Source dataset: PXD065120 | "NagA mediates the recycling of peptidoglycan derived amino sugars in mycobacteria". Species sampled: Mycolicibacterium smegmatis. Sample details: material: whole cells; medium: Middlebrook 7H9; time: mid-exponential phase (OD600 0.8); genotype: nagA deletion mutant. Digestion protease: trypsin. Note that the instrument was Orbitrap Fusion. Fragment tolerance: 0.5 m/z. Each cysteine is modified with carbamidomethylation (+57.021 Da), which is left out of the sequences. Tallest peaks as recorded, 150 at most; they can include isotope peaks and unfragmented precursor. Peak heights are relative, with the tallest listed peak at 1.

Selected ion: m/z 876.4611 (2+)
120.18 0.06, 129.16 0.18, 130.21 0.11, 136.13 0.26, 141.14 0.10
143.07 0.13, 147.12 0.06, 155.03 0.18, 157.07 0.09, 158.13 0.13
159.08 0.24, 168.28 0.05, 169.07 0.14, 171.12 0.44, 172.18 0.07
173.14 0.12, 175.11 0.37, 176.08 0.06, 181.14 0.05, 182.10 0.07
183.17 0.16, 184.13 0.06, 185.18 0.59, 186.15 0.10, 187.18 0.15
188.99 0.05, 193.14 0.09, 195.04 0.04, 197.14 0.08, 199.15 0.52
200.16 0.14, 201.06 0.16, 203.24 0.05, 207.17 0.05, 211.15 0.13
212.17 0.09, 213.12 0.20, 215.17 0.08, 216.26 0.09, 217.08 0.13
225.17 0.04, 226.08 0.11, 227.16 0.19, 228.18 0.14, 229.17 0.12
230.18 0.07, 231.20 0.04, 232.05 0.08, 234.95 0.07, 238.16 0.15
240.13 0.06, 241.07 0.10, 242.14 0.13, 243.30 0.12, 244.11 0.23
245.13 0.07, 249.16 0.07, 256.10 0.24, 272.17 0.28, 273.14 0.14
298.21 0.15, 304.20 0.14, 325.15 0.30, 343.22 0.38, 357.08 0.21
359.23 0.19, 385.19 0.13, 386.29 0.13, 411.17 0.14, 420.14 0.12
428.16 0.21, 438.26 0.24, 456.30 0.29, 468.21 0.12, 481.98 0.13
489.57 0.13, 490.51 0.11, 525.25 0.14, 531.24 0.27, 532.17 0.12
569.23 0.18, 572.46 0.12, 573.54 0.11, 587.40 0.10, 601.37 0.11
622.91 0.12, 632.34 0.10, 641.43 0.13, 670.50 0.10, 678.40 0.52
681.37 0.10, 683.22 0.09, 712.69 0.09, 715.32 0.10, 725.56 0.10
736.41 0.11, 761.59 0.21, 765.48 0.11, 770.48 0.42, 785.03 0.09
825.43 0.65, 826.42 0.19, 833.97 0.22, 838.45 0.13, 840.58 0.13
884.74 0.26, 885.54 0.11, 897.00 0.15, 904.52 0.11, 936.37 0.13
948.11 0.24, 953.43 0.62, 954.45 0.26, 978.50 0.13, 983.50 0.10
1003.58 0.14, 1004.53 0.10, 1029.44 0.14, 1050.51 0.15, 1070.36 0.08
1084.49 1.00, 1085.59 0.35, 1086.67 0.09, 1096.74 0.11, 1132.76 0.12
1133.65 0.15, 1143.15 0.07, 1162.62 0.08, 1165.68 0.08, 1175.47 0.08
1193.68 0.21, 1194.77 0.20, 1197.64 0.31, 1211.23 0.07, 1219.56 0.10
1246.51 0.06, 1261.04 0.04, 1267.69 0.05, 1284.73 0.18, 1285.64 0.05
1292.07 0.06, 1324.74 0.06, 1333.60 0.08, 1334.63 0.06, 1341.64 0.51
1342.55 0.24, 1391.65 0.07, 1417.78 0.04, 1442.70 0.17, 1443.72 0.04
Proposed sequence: VLPTGSIMQFFGGIER [99%]
Mods: none | Molecular formula: C80H126N20O22S | Monoisotopic mass: 1750.9076 Da | Error: +0.0 ppm | Source protein: SEC-C motif domain protein (MSMEI_1247, I7FFT2) | Protein positions: 574-589 | Observed mass: 1750.908 Da
Peak assignments:
175.11  y1+
304.20  y2+
531.24  y5+
678.40  y6+
825.43  y7+
953.43  y8+
1084.49  y9+
1197.64  y10+
1284.73  y11+
1341.64  y12+
1442.70  y13+
770.48  y14++
213.12  b2+
411.17  b4+
468.21  b5+
157.07  y1-H2O+
1267.69  y11-NH3+
1324.74  y12-NH3+
195.04  b2-H2O+
185.18  a2+
120.18  F immonium
532.17  y5+ isotope
826.42  y7+ isotope
954.45  y8+ isotope
1085.59  y9+ isotope
1285.64  y11+ isotope
1342.55  y12+ isotope
1443.72  y13+ isotope